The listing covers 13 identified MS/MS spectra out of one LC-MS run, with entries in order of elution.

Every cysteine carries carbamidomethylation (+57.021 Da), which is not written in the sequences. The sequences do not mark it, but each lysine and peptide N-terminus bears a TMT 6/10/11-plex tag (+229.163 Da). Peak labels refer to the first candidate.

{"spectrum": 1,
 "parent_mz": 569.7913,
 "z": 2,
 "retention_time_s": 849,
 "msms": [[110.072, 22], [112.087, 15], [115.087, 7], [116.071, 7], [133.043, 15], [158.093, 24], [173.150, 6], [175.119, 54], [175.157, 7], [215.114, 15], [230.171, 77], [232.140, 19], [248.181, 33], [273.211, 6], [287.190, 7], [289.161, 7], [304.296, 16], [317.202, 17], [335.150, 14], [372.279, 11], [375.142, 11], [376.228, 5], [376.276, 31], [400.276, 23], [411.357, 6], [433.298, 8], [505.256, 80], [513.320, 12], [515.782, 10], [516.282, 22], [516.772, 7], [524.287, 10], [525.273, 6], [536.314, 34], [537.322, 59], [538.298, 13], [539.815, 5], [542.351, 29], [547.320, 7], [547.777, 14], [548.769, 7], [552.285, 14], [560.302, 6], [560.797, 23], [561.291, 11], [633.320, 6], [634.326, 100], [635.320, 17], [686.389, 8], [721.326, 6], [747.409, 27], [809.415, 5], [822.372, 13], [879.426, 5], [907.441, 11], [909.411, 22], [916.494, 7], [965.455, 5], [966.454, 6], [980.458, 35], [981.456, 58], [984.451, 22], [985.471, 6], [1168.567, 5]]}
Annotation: y1+ at 175.119; y2+ at 232.140; y4+ at 505.256; y6+ at 721.326; y7+ at 822.372; b1+ at 317.202; b4+ at 634.326; b5+ at 747.409; b6+ at 907.441; y1-NH3+ at 158.093; y2-NH3+ at 215.114; y3-NH3+ at 375.142; immonium R-NH3 at 112.087; immonium C(cam) at 133.043; cleaved tag at 230.171
Top candidate: STTDLCGR (99%)
Modifications: only the fixed ones; Formula: C42[13C]4H80N13[15N]O17S; Monoisotopic mass: 1137.5651 Da; Precursor error: +2.6 ppm; Matched intensity: 41%

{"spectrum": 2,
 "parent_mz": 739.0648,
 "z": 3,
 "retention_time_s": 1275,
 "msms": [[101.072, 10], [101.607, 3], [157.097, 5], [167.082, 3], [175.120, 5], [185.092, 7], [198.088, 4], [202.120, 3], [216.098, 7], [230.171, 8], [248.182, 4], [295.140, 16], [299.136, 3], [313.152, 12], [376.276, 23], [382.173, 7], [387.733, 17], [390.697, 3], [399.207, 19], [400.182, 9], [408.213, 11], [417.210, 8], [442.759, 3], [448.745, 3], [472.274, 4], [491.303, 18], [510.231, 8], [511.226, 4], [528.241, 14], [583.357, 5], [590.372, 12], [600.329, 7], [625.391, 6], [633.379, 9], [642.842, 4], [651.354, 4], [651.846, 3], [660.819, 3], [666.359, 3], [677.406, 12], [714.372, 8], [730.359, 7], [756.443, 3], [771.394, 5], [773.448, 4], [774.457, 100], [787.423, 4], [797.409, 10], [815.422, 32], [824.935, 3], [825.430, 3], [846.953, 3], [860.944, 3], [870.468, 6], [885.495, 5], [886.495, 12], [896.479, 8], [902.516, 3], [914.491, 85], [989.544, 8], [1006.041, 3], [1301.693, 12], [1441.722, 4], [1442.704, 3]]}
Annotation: y1+ at 376.276; y2+ at 491.303; y3+ at 590.372; y4+ at 677.406; y5+ at 774.457; y5++ at 387.733; y6+ at 902.516; y7+ at 989.544; y10+ at 1301.693; y10++ at 651.354; b2+ at 472.274; b3+ at 600.329; b4+ at 714.372; b5+ at 815.422; b6+ at 914.491; b11+ at 1441.722; y5-H2O+ at 756.443; y6-NH3+ at 885.495; y6-H2O++ at 442.759; y10-NH3++ at 642.842; b5-H2O+ at 797.409; b6-H2O+ at 896.479; a5+ at 787.423; a6+ at 886.495; internal-PS-CO at 157.097; internal-PS-H2O at 167.082; internal-PS at 185.092; internal-NT-H2O at 198.088; internal-NT at 216.098; internal-PSQ-H2O at 295.140; internal-PSQ at 313.152; internal-PSQS at 400.182; internal-PSQSQ at 528.241; immonium Q at 101.072; cleaved tag at 230.171
Top candidate: NQQNTVPSQSQPSVDK (99%)
Modifications: only the fixed ones; Formula: C87[13C]8H157N25[15N]2O33; Monoisotopic mass: 2214.1646 Da; Precursor error: +3.6 ppm; Matched intensity: 77%

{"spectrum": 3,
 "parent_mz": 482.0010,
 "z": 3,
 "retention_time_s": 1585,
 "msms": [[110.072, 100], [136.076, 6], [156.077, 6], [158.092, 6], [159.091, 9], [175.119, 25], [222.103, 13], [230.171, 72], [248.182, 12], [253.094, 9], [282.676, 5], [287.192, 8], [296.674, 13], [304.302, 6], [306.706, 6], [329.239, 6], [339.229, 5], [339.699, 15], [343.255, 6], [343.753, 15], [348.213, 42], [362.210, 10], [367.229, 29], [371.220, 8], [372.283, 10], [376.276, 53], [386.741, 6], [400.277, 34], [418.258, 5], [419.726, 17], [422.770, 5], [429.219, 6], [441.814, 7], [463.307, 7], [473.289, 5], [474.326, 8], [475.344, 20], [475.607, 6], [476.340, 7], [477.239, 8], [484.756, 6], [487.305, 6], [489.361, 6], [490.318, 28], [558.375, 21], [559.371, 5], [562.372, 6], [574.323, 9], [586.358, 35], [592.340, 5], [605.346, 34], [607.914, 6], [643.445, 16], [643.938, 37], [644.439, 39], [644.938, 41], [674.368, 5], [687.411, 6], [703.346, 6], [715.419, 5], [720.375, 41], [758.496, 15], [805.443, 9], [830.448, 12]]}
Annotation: y1+ at 376.276; y2+ at 463.307; y3+ at 562.372; y5+ at 758.496; y6++ at 558.375; b1+ at 329.239; b2++ at 343.753; b4++ at 441.814; cleaved tag at 230.171
Top candidate: VKPVVSK (90%)
Modifications: only the fixed ones; Formula: C59[13C]12H125N12[15N]3O15; Monoisotopic mass: 1442.9793 Da; Precursor error: +1.3 ppm; Matched intensity: 19%

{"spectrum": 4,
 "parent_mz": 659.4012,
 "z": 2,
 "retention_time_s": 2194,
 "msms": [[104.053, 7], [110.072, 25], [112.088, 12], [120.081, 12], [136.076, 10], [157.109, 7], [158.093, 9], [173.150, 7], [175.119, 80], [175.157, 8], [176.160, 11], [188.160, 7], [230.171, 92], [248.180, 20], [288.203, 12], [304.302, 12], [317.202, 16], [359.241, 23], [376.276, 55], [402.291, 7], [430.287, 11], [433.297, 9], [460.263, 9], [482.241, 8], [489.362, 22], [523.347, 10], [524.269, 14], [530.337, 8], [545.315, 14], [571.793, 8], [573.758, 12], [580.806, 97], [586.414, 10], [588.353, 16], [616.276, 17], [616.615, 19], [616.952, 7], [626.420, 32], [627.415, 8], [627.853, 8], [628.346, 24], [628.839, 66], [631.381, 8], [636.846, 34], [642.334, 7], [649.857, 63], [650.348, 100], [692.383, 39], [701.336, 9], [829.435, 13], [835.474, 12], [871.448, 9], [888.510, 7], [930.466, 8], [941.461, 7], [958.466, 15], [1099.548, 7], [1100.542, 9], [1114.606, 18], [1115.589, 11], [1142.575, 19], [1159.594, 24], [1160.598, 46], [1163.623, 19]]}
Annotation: y1+ at 376.276; y2+ at 489.362; y3+ at 626.420; y5+ at 888.510; b1+ at 317.202; b2+ at 430.287; b4+ at 692.383; b5+ at 829.435; a2+ at 402.291; immonium H at 110.072; immonium F at 120.081; cleaved tag at 230.171
Top candidate: SIFDHIK (95%)
Modifications: only the fixed ones; Formula: C56[13C]8H102N12[15N]2O15; Monoisotopic mass: 1316.7858 Da; Precursor error: +1.5 ppm; Matched intensity: 25%

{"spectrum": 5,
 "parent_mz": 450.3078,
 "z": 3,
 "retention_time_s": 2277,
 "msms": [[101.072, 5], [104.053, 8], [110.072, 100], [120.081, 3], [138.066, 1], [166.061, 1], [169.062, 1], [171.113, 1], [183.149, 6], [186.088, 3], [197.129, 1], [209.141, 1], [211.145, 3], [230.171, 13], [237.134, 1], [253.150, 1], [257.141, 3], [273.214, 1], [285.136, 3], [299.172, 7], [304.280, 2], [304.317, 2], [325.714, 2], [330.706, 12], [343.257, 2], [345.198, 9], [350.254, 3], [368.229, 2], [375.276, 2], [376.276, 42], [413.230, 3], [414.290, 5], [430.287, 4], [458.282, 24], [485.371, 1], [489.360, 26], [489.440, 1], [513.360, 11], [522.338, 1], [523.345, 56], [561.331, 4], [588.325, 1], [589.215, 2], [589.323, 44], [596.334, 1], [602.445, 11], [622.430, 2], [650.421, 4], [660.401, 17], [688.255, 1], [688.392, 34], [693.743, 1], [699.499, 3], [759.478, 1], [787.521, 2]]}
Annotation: y1+ at 376.276; y2+ at 489.360; y3+ at 602.445; y4+ at 699.499; y4++ at 350.254; b1+ at 343.257; b2+ at 414.290; b3+ at 513.360; b4+ at 650.421; b4++ at 325.714; a3+ at 485.371; a4+ at 622.430; internal-AV at 171.113; internal-PL-CO at 183.149; internal-VH-CO at 209.141; internal-PL at 211.145; internal-VH at 237.134; immonium H at 110.072; cleaved tag at 230.171
Top candidate: LAVHPLLK (99%)
Modifications: only the fixed ones; Formula: C59[13C]8H115N13[15N]2O13; Monoisotopic mass: 1347.9008 Da; Precursor error: +0.6 ppm; Matched intensity: 47%
Likely co-fragmented peptide: DIMVHFK, 3+, precursor 449.93. Ions: b2+ at 458.282; y2+ at 523.345; b3+ at 589.323; y3+ at 660.401; b4+ at 688.392; y4+ at 759.478

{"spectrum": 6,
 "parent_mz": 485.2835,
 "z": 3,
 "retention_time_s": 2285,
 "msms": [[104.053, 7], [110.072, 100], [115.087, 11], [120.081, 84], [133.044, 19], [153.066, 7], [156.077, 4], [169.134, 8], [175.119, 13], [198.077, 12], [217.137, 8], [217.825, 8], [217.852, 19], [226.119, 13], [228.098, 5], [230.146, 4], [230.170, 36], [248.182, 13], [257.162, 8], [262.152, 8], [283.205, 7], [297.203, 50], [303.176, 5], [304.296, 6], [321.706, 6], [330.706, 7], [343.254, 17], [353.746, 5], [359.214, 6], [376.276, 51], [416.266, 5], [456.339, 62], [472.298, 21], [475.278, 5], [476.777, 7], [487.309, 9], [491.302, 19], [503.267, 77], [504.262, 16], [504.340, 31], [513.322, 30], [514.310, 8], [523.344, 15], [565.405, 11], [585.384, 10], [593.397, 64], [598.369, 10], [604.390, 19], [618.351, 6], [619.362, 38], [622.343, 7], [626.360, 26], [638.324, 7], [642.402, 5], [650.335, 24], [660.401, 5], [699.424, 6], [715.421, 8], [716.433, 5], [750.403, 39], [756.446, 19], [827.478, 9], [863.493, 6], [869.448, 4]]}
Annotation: y1+ at 175.119; y2+ at 303.176; y3+ at 416.266; y4+ at 513.322; y4++ at 257.162; y9+ at 869.448; b1+ at 359.214; b2+ at 472.298; b3+ at 585.384; b4+ at 642.402; b5+ at 699.424; b6+ at 756.446; b7+ at 827.478; cleaved tag at 230.170
Top candidate: ELLGGGANPLQR (90%)
Modifications: only the fixed ones; Formula: C60[13C]4H109N18[15N]O19; Monoisotopic mass: 1452.8252 Da; Precursor error: +2.4 ppm; Matched intensity: 15%

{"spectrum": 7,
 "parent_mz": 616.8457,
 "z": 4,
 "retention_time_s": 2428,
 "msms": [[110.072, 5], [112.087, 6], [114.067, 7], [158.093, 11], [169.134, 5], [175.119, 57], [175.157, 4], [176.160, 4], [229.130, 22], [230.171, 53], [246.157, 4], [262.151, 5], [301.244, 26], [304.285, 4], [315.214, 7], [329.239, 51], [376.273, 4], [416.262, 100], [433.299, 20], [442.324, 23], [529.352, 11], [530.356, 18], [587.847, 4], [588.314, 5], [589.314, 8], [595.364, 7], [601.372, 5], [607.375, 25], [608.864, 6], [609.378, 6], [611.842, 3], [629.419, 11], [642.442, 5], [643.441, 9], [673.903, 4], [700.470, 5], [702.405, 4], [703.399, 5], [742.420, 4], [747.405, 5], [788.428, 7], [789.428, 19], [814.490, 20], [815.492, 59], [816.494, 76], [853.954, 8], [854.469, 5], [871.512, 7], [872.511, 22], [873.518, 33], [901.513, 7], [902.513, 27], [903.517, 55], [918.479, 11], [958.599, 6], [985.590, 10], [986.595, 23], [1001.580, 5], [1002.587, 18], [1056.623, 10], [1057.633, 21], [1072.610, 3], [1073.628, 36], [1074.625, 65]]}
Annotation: y1+ at 376.273; y2+ at 433.299; y4+ at 629.419; y4++ at 315.214; b5+ at 747.405; b7++ at 609.378; b8++ at 673.903; b10++ at 789.428; b11++ at 853.954; b12++ at 918.479; y2-NH3+ at 416.262; cleaved tag at 230.171
Top candidate: STISEIKECAEEPVGK (98%)
Modifications: only the fixed ones; Formula: C98[13C]12H185N22[15N]3O35S; Monoisotopic mass: 2463.3499 Da; Precursor error: +1.5 ppm; Matched intensity: 22%
Likely co-fragmented peptide: VLSIGDGIAR, 2+, precursor 615.37. Ions: y1+ at 175.119; y2+ at 246.157; b2+ at 442.324; b3+ at 529.352; y6+ at 588.314; b4+ at 642.442; y8+ at 788.428; b6+ at 814.490; b7+ at 871.512; y9+ at 901.513

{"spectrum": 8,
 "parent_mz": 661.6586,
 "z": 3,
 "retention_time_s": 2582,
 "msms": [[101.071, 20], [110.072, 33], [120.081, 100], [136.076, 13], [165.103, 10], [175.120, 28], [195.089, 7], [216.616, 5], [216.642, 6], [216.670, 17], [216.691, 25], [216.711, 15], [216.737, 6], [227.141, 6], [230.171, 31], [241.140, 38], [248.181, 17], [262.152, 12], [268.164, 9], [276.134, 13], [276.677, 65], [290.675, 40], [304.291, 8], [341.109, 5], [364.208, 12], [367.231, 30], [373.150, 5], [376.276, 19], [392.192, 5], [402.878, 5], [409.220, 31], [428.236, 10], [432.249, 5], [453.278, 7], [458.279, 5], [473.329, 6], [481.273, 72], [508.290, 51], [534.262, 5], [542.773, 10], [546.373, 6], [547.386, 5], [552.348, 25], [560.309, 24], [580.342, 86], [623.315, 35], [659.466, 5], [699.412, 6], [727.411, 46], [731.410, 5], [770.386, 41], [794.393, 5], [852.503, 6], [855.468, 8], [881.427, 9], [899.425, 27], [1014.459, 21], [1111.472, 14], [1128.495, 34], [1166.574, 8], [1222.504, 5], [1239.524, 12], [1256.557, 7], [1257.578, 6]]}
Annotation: y1+ at 175.120; y2+ at 262.152; y3+ at 409.220; y4+ at 508.290; y5+ at 623.315; y6+ at 770.386; y7+ at 899.425; y8+ at 1014.459; y9+ at 1128.495; y10+ at 1256.557; b1+ at 367.231; b2+ at 481.273; b2++ at 241.140; b3+ at 580.342; b3++ at 290.675; b4+ at 727.411; b4++ at 364.208; b5+ at 855.468; b5++ at 428.236; b7++ at 542.773; y3-NH3+ at 392.192; y9-NH3+ at 1111.472; y10-NH3+ at 1239.524; b7-NH3++ at 534.262; a2+ at 453.278; a3+ at 552.348; a4+ at 699.412; internal-FQ at 276.134; immonium Q at 101.071; immonium H at 110.072; immonium F at 120.081; cleaved tag at 230.171
Top candidate: HNVFQNDEFDVFSR (99%)
Modifications: only the fixed ones; Formula: C86[13C]4H128N23[15N]O27; Monoisotopic mass: 1981.9485 Da; Precursor error: +2.7 ppm; Matched intensity: 73%

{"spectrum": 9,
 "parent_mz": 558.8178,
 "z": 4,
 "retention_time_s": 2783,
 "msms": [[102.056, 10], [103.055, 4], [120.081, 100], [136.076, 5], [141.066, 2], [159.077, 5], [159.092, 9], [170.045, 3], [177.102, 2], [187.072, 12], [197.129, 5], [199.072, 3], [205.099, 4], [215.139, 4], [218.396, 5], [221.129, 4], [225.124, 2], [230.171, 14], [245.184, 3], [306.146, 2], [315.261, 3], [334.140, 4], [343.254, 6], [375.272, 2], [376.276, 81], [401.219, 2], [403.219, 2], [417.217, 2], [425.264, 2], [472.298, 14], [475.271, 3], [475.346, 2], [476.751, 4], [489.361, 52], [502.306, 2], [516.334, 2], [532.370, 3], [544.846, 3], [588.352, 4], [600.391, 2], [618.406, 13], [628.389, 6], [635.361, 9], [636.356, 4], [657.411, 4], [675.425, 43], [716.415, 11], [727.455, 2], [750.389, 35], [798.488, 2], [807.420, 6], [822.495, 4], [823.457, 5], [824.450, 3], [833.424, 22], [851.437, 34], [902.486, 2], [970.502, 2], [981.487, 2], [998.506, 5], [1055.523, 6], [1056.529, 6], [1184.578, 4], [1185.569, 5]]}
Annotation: y1+ at 376.276; y2+ at 475.346; y3+ at 532.370; b4+ at 628.389; b5+ at 727.455; b6+ at 798.488; y16-H2O++ at 851.437; a4+ at 600.391; immonium E at 102.056; cleaved tag at 230.171
Top candidate: AVLDVAETGTEAAAATGVK (90%)
Modifications: only the fixed ones; Formula: C91[13C]8H168N22[15N]2O33; Monoisotopic mass: 2231.2415 Da; Precursor error: +0.3 ppm; Matched intensity: 25%

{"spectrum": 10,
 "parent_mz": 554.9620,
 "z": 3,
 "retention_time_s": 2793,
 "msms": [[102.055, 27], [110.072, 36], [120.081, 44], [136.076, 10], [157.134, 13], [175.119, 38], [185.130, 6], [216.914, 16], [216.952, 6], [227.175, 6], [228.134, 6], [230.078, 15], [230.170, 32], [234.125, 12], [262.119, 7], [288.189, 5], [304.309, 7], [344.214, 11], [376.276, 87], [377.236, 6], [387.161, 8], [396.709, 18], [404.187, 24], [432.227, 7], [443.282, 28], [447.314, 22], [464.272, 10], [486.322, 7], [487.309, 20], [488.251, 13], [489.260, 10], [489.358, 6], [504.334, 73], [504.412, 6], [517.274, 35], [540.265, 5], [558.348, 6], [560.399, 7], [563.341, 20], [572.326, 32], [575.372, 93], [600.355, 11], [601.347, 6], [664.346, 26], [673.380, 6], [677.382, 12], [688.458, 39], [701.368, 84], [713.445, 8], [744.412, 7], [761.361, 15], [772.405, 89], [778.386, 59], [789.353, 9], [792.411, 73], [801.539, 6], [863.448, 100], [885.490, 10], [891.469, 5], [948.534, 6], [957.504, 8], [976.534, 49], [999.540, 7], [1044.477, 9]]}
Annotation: y1+ at 175.119; y3+ at 404.187; y4+ at 517.274; y5+ at 664.346; y6+ at 778.386; y7+ at 891.469; b1+ at 344.214; b2+ at 443.282; b3+ at 572.326; b4+ at 701.368; b5+ at 772.405; b6+ at 885.490; b7+ at 999.540; y3-NH3+ at 387.161; y6-NH3+ at 761.361; a5+ at 744.412; immonium E at 102.055; immonium F at 120.081; cleaved tag at 230.170
Top candidate: NVEEAINFINDR (99%)
Modifications: only the fixed ones; Formula: C69[13C]4H116N19[15N]O24; Monoisotopic mass: 1661.8576 Da; Precursor error: +4.0 ppm; Matched intensity: 39%

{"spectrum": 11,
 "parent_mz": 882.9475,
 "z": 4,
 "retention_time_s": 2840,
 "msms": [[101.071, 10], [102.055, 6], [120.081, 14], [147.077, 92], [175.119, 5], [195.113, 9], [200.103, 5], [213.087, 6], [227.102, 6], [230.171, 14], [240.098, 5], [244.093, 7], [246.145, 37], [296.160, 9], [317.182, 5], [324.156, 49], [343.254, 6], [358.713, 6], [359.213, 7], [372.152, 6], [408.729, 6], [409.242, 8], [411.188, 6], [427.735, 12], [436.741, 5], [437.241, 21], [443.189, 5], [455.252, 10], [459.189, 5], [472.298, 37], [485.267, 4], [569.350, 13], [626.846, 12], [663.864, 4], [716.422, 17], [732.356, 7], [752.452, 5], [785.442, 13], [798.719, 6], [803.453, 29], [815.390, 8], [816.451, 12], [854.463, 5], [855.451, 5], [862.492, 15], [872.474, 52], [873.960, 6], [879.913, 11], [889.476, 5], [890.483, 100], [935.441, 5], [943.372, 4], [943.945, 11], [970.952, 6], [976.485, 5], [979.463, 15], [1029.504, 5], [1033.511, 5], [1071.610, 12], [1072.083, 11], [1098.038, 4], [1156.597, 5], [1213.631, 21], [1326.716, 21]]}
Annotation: y1+ at 147.077; y2+ at 246.145; y3+ at 317.182; b1+ at 343.254; b2+ at 472.298; b3+ at 569.350; b4+ at 716.422; b5+ at 803.453; b6+ at 890.483; b9+ at 1213.631; b10+ at 1326.716; b5-H2O+ at 785.442; b6-H2O+ at 872.474; a6+ at 862.492; internal-PP at 195.113; internal-QA at 200.103; internal-PD at 213.087; internal-EP at 227.102; internal-QD at 244.093; internal-PPE at 324.156; internal-NEQ at 372.152; internal-SPPE at 411.188; internal-PPEL at 437.241; internal-ANEQ at 443.189; internal-PDVM[+15.9949] at 459.189; internal-PDVM[+15.9949]K at 816.451; immonium Q at 101.071; immonium E at 102.055; immonium F at 120.081; cleaved tag at 230.171
Top candidate: IEPFSSPPELPDVM[+15.9949]KPQDSGGSANEQAVQ (90%)
Modifications: oxidation on M14; Formula: C147[13C]8H244N36[15N]2O53S; Monoisotopic mass: 3527.7496 Da; Precursor error: +3.2 ppm; Matched intensity: 72%

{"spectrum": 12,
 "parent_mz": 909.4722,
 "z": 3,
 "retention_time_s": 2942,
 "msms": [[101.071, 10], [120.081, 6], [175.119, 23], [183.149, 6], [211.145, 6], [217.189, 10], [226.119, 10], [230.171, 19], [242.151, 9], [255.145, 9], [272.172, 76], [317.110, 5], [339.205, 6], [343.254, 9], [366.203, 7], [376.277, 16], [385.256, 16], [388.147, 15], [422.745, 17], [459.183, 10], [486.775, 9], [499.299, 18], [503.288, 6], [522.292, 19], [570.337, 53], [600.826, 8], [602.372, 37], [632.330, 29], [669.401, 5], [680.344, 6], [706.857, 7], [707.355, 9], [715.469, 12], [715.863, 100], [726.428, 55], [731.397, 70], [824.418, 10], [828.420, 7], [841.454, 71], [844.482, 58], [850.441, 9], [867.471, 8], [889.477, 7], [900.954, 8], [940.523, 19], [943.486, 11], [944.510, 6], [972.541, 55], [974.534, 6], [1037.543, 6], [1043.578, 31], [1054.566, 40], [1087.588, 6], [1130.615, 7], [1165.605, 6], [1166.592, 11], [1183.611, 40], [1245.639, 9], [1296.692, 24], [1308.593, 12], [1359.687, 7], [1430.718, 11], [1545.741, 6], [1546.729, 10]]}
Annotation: y1+ at 175.119; y2+ at 272.172; y3+ at 385.256; y4+ at 499.299; y5+ at 570.337; y6+ at 669.401; y7+ at 726.428; y8+ at 841.454; y9+ at 940.523; y10+ at 1054.566; y11+ at 1183.611; y12+ at 1296.692; b2+ at 503.288; b3+ at 632.330; b4+ at 731.397; b5+ at 844.482; b6+ at 972.541; b7+ at 1043.578; b8+ at 1130.615; b9+ at 1245.639; b10+ at 1359.687; b11+ at 1430.718; y2-NH3+ at 255.145; y10-NH3+ at 1037.543; y11-H2O+ at 1165.605; y11-NH3+ at 1166.592; internal-LP-CO at 183.149; internal-LP at 211.145; internal-LQ at 242.151; internal-SDN at 317.110; internal-ASDN at 388.147; immonium Q at 101.071; cleaved tag at 230.171
Top candidate: CLEVLQASDNALENVDGVANLPR (99%)
Modifications: only the fixed ones; Formula: C112[13C]4H193N32[15N]O40S; Monoisotopic mass: 2725.3908 Da; Precursor error: +1.5 ppm; Matched intensity: 67%

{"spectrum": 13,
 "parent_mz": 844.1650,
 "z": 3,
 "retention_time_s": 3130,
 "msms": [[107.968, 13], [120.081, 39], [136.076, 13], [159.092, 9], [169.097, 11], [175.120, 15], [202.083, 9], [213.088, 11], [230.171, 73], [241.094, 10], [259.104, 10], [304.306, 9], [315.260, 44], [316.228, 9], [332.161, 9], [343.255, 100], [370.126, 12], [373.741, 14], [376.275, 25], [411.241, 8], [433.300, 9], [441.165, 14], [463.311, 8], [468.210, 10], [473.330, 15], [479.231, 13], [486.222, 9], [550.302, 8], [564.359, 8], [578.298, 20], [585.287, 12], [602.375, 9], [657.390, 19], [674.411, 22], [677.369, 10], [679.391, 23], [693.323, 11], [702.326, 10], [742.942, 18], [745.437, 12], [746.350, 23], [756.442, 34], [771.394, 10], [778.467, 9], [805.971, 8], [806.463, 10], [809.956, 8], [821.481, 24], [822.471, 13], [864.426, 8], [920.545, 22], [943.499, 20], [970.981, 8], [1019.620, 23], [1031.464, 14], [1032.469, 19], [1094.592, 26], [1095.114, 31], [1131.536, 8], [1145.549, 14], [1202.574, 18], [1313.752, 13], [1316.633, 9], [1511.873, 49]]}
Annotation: y1+ at 175.120; y3++ at 316.228; y4++ at 373.741; y9+ at 1313.752; y9++ at 657.390; y11+ at 1511.873; y11++ at 756.442; y12++ at 805.971; b1+ at 343.255; b4+ at 674.411; b5+ at 821.481; b6+ at 920.545; b7+ at 1019.620; a1+ at 315.260; internal-PAY at 332.161; internal-PAYF at 479.231; internal-PAYFV at 578.298; internal-PAYFVV at 677.369; immonium F at 120.081; immonium Y at 136.076; cleaved tag at 230.171
Top candidate: LPAYFVVPTPLLEDDVKR (99%)
Modifications: only the fixed ones; Formula: C114[13C]8H194N24[15N]2O31; Monoisotopic mass: 2529.4612 Da; Precursor error: +4.7 ppm; Matched intensity: 51%

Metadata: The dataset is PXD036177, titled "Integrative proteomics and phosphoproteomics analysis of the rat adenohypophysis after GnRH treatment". Organism of origin: Rattus norvegicus. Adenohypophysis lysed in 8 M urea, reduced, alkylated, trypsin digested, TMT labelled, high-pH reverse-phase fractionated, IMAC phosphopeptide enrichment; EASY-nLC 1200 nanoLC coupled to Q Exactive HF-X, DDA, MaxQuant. Recorded for this sample: material: adenohypophysis; multiplexed conditions: negative control and GnRH (gonadorelin) treated. The digest was prepared with trypsin. MS2 fragmentation method: HCD.